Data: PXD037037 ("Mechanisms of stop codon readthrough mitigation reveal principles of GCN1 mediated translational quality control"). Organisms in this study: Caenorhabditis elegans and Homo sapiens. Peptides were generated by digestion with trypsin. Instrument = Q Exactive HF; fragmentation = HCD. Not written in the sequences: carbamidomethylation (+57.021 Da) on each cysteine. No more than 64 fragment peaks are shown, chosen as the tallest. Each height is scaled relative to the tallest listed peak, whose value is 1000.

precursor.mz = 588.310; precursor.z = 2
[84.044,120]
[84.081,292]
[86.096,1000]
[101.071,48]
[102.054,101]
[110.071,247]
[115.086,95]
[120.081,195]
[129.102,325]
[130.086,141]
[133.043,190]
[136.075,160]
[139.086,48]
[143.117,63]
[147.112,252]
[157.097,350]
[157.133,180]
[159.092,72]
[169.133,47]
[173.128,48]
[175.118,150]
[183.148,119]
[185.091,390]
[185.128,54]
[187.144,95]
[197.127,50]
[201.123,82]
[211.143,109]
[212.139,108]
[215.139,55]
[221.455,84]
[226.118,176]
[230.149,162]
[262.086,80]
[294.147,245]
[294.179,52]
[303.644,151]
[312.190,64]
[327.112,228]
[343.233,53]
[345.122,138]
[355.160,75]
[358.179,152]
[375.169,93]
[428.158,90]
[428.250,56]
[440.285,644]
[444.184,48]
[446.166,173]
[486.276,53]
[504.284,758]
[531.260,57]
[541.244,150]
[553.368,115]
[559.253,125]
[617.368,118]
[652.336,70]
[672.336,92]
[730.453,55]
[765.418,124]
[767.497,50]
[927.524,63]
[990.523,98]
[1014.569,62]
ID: PSCTIIPLM(ox)K
Certainty: firm
Other possibilities: none
PTMs: oxidation on M9 | Intensity explained: 71% | Backbone bonds with an ion: 7 of 9 | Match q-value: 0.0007 | Organism: Homo sapiens | Precursor neutral mass: 1174.605 Da | Residues whose order the peaks leave open: P1-S2, P7-L8
Ion assignments: K-NH3 immonium at 84.081, L/I immonium at 86.096, y1-H2O at 129.102, y1-NH3 at 130.086, C(cam) immonium at 133.043, y1 at 147.112, a2 at 157.097, internal-IP-CO at 183.148, b2 at 185.091, internal-TI-CO at 187.144, internal-TI-H2O at 197.127, internal-IP at 211.143, internal-TI at 215.139, y2-CH4SO at 230.149, internal-CT at 262.086, y2 at 294.147, b3-H2O at 327.112, y3-CH4SO at 343.233, b3 at 345.122, internal-PLM(ox) at 358.179, internal-CTI at 375.169, b4-H2O at 428.158, y4-CH4SO at 440.285, b4 at 446.166, y4-H2O at 486.276, y4 at 504.284, a5 at 531.260, b5-H2O at 541.244, y5-CH4SO at 553.368, b5 at 559.253, y5 at 617.368, b6 at 672.336, y6 at 730.453, y7-CH4SO at 767.497, y9-CH4SO at 1014.569